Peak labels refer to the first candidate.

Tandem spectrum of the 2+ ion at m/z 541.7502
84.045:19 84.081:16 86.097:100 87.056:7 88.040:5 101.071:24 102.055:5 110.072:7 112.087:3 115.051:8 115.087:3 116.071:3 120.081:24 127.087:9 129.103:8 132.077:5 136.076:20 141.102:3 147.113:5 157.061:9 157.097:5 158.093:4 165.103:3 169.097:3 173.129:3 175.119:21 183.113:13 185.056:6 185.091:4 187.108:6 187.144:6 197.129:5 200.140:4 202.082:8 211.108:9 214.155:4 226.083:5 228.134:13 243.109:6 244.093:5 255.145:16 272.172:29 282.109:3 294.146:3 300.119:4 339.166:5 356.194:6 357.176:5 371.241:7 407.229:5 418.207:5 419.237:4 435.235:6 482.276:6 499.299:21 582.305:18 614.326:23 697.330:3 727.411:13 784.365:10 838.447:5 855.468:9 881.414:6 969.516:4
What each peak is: imm(F) at 120.08; y1 at 175.12; imm(Y) at 136.08; y4 at 582.31; y6 at 784.37; b2 at 202.08; imm(N) at 87.06; y7 at 881.41; y3 at 435.24; b2-NH3 at 185.06; y3-NH3 at 418.21; imm(D) at 88.04; y1-NH3 at 158.09; internal PSD at 300.12; y5 at 697.33; imm(R-NH3) at 112.09; b3-NH3 at 282.11
ID: SNPSDFPYR
Chance of being right: 98%
Competing matches: nothing close
Modifications: none
Monoisotopic mass: 1081.4829 Da
Mass error: +2.7 ppm
Matched intensity: 24%
Cleavages seen: 6 of 8
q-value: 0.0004
Measured neutral mass: 1081.486 Da
Residues the ladder does not order: S1-N2, P7-Y8
Apparently also in the isolation window: LNQLDQVPR/2 at m/z 541.80, with b2 at 228.13; y2 at 272.17; b3 at 356.19; y3 at 371.24; y4 at 499.30; y5 at 614.33; y6 at 727.41; y7 at 855.47; y8 at 969.52

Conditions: The proteins were cleaved with trypsin. Fragmentation: HCD.